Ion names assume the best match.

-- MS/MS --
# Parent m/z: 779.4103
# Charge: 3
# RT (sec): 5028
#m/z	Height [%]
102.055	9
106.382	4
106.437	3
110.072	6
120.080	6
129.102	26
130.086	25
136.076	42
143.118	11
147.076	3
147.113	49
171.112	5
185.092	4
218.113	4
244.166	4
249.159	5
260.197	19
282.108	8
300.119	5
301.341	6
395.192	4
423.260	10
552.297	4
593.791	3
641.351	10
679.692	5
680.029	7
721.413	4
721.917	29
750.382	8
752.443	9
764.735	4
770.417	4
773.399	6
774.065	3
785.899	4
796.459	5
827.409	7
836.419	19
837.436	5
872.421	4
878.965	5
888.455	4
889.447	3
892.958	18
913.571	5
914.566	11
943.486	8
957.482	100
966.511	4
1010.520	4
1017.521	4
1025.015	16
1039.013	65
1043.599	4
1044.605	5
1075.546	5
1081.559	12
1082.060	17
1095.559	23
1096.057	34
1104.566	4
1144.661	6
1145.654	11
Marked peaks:
y1 +K	147.113
y2 +I	260.197
y3 +Y	423.260
y4 +E	552.297
y8	966.511
y18+++	679.692
b2 +AV	171.112
b8	872.421
b11++ +GTR	593.791
b14++ +ALE	750.382
b15++ +A	785.899
b16++ +T	836.419
b17++ +I	892.958
b18++ +E	957.482
b19++ +Y	1039.013
b20++ +I	1095.559
y1-H2O	129.102
y1-NH3	130.086
y18-NH3++	1010.520
b16-H2O++	827.409
a2	143.118
p-H2O+++	773.399
imm E	102.055
imm Y	136.076
y18+++ M+1	680.029
b20++ M+1	1096.057
ID: AVEDEATRGTRALEATIEYIK, secure
PTMs: none
Formula: C100H166N28O36
Mass error: +3.0 ppm
Matched intensity: 66%
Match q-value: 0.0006

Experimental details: The sample was taken from Mus musculus. Conditions of this sample: strain: C57BL/10J; extract: SDS lysate, MED FASP LysC and trypsin digest. Digestion enzyme: trypsin. Mass spectrometer: Q Exactive HF. Fragmentation method: HCD.